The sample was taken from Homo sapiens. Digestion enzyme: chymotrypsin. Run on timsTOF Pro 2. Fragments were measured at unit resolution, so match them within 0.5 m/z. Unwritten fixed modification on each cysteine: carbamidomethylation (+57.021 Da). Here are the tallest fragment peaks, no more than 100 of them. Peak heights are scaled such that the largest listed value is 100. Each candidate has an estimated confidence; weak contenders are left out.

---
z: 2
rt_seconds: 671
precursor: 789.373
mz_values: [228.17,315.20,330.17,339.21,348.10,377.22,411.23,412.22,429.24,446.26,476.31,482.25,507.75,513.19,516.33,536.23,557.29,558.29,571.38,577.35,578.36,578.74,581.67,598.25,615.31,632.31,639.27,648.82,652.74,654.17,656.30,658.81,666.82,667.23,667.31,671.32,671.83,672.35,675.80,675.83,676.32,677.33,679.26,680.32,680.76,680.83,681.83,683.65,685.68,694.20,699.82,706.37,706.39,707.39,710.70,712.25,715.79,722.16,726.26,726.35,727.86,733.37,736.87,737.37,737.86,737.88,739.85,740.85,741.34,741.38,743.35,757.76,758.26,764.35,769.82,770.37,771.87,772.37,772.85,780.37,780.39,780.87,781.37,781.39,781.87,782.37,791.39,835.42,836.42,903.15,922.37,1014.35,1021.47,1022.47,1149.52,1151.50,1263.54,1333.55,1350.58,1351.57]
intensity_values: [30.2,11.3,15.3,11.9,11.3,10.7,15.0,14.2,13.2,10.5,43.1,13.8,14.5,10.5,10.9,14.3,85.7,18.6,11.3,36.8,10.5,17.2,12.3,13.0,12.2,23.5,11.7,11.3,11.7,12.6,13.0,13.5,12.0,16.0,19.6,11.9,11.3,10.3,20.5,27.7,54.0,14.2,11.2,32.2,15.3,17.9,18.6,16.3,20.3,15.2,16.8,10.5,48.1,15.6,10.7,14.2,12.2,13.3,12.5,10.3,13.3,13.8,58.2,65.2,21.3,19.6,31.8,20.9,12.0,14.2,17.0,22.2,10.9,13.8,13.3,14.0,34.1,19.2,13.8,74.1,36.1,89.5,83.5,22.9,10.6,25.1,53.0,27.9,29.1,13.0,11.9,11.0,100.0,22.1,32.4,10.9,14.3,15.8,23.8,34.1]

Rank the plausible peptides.
VQSNQGEEETTRIS
Match probability: 0.99
Other contenders: none found

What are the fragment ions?
mz,ion
228.17,b2
315.20,b3
411.23,b4-H2O
429.24,b4
476.31,y4
557.29,b5
558.29,b5 13C
577.35,y5
578.36,y5 13C
632.31,y11 2+
675.83,y12 2+
680.32,b12 2+
706.39,y6
707.39,y6 13C
726.35,b7-NH3
736.87,b13 2+
739.85,y13 2+
743.35,b7
780.37,p-H2O 2+
835.42,y7
1021.47,y9
1022.47,y9 13C
1149.52,y10
1263.54,y11
1333.55,y12-NH3
1350.58,y12

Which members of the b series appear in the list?
b2, b3, b4, b5, b7, b12 and b13.